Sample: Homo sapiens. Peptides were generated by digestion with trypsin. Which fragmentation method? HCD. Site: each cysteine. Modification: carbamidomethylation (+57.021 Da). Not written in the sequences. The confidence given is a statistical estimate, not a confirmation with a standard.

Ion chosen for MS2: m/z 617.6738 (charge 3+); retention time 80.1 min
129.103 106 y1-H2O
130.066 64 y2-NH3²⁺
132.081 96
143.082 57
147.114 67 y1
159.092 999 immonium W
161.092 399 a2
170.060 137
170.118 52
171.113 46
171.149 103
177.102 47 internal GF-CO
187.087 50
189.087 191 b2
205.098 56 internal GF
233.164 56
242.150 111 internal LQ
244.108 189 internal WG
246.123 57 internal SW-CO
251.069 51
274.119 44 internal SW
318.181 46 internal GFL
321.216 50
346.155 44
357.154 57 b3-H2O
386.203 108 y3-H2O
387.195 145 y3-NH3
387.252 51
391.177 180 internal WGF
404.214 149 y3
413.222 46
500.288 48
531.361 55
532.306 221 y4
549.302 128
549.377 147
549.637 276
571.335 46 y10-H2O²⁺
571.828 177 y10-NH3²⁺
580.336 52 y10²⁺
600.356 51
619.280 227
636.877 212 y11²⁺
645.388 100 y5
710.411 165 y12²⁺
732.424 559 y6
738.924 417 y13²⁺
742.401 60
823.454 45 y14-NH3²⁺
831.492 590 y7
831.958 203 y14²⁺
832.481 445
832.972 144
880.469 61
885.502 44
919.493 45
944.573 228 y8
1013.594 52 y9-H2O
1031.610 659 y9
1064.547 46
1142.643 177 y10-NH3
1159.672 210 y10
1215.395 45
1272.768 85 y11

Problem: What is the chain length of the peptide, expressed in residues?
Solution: 16 residues long.

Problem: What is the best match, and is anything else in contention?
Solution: TSWGFLQSLVSIKQEK
Confidence: almost certain, 99%